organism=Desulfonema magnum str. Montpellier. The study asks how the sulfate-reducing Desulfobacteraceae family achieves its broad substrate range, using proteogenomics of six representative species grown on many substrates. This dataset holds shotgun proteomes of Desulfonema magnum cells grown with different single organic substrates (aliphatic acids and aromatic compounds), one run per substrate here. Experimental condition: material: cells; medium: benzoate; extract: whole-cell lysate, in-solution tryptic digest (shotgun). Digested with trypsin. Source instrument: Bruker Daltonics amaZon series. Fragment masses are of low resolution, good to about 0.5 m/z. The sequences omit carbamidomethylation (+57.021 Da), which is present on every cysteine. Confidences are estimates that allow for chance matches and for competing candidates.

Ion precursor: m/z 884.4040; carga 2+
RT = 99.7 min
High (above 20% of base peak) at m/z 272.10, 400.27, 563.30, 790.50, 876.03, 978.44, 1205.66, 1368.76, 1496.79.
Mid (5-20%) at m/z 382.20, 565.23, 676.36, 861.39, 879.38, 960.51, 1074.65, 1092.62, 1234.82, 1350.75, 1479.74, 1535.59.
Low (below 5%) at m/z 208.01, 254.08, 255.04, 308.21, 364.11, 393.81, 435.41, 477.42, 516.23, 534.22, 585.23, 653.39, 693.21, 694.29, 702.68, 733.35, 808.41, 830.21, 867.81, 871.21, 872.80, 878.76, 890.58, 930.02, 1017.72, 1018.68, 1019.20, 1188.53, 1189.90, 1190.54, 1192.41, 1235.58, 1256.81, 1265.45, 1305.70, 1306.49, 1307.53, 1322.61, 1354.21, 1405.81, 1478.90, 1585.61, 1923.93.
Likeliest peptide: TMMVACGGAVNIYQPR
Assignment confidence: very strong, 99%
PTMs: only the fixed ones
Mass error: -18.8 ppm
Intensity explained: 86%
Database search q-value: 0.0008
Precursor neutral mass: 1766.793 Da
Assigned peaks: y2-NH3 255.04, y2 272.10, b3 364.11, y3-H2O 382.20, y3 400.27, b5-H2O 516.23, b5 534.22, y4 563.30, y12++ 653.39, y5 or b6-H2O 676.36, b6 694.29, b7-H2O 733.35, y6 790.50, b8 808.41, b9-H2O 861.39, b9 879.38, y8 960.51, b10 978.44, y9 1017.72, y9 M+1 1018.68, y10 1074.65, b11 1092.62, b12 1205.66, y11 1234.82, y12 1305.70, b13-H2O 1350.75, b13 1368.76, b14-H2O 1478.90, b14-NH3 1479.74, b14 1496.79, y14 1535.59